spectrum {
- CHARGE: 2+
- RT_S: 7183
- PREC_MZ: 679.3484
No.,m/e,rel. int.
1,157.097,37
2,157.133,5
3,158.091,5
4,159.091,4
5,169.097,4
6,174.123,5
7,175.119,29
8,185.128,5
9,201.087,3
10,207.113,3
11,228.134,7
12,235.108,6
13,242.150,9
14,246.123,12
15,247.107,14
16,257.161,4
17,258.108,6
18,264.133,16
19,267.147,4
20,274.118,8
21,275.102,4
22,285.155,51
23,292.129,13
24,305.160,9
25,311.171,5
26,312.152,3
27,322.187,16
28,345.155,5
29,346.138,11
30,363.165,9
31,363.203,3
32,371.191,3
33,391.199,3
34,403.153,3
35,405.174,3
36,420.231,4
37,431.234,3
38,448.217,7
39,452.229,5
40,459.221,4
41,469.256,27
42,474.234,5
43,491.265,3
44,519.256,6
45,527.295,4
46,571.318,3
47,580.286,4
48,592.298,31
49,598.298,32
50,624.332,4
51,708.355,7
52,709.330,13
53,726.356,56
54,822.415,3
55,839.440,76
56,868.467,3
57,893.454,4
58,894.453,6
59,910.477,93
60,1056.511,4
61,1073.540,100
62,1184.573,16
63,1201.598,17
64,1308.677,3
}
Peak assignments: 1073.540 -> y8, 910.477 -> y7, 839.440 -> y6, 726.356 -> y5, 285.155 -> b3, 157.097 -> b2, 598.298 -> y4, 592.298 -> y9-H2O^2+, 175.119 -> y1, 469.256 -> y3, 1201.598 -> y9, 264.133 -> internal QY-CO, 1184.573 -> y9-NH3, 322.187 -> y2, 709.330 -> y5-NH3, 292.129 -> internal QY, 305.160 -> y2-NH3, 363.165 -> internal QYA, 242.150 -> internal LQ, 448.217 -> b4, 228.134 -> internal VQ, 519.256 -> b5, 258.108 -> internal QE, 235.108 -> internal YA, 452.229 -> y3-NH3, 157.133 -> internal AL-CO, 158.091 -> y1-NH3, 185.128 -> internal AL, 257.161 -> a3, 267.147 -> b3-H2O, 580.286 -> y4-H2O, 893.454 -> y7-NH3, 1056.511 -> y8-NH3, 371.191 -> internal LQE, 391.199 -> internal VQY, 822.415 -> y6-NH3, 405.174 -> internal QEF, 207.113 -> internal YA-CO
Leading candidate: GVQYALQEFFR, 0.99
Monoisotopic mass: 1356.6826 Da | Precursor error: -0.3 ppm | Cleavages seen: 9 of 10 | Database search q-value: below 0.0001 | Protein: Glutamate dehydrogenase (SPO1743, Q5LSM4) | Taxon: Ruegeria pomeroyi | Neutral mass: 1356.682 Da | Order not shown by the fragments: G1-V2

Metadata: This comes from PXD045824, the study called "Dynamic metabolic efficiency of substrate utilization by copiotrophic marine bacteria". Species listed for the study: Alteromonas macleodii and Ruegeria pomeroyi DSS-3. Conditions of this sample: strain: DSS-3; material: cells; medium: glucose + acetate. Cleavage enzyme: trypsin. Mass spectrometer: Orbitrap Fusion.